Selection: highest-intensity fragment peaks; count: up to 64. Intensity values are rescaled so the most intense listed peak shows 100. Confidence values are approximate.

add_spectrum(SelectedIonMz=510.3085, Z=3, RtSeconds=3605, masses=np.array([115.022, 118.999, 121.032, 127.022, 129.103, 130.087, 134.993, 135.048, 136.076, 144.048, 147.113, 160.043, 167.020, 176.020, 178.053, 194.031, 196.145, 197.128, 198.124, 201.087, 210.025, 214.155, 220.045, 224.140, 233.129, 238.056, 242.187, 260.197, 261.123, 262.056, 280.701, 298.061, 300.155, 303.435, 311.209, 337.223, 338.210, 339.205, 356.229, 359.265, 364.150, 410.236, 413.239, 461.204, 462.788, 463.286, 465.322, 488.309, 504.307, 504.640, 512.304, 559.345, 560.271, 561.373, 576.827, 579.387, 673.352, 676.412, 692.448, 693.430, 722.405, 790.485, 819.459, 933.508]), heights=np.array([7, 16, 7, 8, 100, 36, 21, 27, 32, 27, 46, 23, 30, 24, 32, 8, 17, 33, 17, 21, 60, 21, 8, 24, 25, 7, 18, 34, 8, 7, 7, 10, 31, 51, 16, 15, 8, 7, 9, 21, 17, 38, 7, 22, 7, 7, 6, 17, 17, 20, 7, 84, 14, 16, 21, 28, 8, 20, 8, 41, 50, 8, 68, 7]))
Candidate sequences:
1. QLIKLNPYAEVLK (99%)
Modified residues: none
Chemical formula: C72H121N17O19
Monoisotopic mass: 1527.9025 Da
Precursor mass error: +0.8 ppm
Share of listed intensity explained: 64%
Cleavages seen: 8 of 12
Organism: Drosophila virilis
Order taken from the database: Q1-L5
Labelled peaks:
y1-H2O: 129.103
y1-NH3: 130.087
imm Y: 136.076
y1: 147.113
internal-AE: 201.087
a2: 214.155
b2-H2O: 224.140
internal-PY-CO: 233.129
y2-H2O: 242.187
y2: 260.197
internal-PY: 261.123
internal-AEV: 300.155
b3-H2O: 337.223
b3-NH3: 338.210
internal-KLN: 356.229
y3: 359.265
internal-YAE: 364.150
y7²⁺: 410.236
internal-AEVL: 413.239
internal-PYAE: 461.204
b4-H2O: 465.322
y4: 488.309
prec-H2O³⁺: 504.307
prec-NH3³⁺: 504.640
b9-H2O²⁺: 512.304
y5: 559.345
internal-PYAEV: 560.271
b10-H2O²⁺: 576.827
b5-NH3: 579.387
internal-PYAEVL: 673.352
b6-H2O: 692.448
b6-NH3: 693.430
y6: 722.405
b7-NH3: 790.485
y7: 819.459
y8: 933.508

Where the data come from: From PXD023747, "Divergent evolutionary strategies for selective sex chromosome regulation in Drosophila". The specimen is from Drosophila virilis. The sample: treatment: FLAG-only control pull-down; extract: anti-FLAG affinity purification, on-bead tryptic digest. Digest: trypsin. Measured on Q Exactive HF (HCD).